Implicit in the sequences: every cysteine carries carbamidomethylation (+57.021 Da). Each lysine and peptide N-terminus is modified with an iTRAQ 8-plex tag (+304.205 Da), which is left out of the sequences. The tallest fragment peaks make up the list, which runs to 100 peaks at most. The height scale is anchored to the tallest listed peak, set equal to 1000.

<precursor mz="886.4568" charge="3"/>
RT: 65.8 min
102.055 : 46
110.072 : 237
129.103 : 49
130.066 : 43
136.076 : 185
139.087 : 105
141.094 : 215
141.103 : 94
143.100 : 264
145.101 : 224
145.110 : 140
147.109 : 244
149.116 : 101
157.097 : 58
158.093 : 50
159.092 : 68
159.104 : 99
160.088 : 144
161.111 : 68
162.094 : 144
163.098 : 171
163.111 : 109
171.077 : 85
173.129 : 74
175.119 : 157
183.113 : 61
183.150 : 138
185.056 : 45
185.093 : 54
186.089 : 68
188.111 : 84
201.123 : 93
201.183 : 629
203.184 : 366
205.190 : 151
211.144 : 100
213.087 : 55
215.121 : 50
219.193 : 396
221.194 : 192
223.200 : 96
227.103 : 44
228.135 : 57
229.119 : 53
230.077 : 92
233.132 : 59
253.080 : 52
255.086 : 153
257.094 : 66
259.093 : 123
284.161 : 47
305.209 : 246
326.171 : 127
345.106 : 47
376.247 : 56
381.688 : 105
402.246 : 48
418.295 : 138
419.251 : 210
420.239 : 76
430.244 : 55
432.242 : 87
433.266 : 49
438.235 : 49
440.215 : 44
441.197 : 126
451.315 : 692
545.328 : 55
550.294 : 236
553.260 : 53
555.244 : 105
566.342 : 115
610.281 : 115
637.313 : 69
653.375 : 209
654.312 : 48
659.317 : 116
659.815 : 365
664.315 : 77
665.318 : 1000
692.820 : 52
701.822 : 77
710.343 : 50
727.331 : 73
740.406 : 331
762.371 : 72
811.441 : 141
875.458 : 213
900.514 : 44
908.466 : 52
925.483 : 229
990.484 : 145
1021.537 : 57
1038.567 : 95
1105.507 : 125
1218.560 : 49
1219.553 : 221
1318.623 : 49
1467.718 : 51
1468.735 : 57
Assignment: NMDPLN[Deamidated]DNVTSLLNASSDK
How sure: 99%
Calculated monoisotopic mass: 2656.3475 Da
Precursor mass error: +0.4 ppm
Backbone bonds with an ion: 16 of 18
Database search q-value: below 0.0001
Species: Homo sapiens
Precursor neutral mass: 2656.349 Da
Peak identities: 305.209 -> cleaved tag | 326.171 -> internal DPL | 419.251 -> b1 | 441.197 -> internal DPLN[Deamidated] | 451.315 -> y1 | 550.294 -> b2 | 566.342 -> y2 | 653.375 -> y3 | 665.318 -> b3 | 740.406 -> y4 | 762.371 -> b4 | 811.441 -> y5 | 875.458 -> b5 | 908.466 -> y6-NH3 | 925.483 -> y6 | 990.484 -> b6 | 1021.537 -> y7-NH3 | 1038.567 -> y7 | 1105.507 -> b7 | 1219.553 -> b8 | 1318.623 -> b9

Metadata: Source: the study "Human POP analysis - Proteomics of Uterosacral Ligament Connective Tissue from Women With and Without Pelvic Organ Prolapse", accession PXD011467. Organism of origin: Homo sapiens. The sample: material: uterosacral ligament connective tissue. Proteolytic enzyme: trypsin. Acquired on Q Exactive.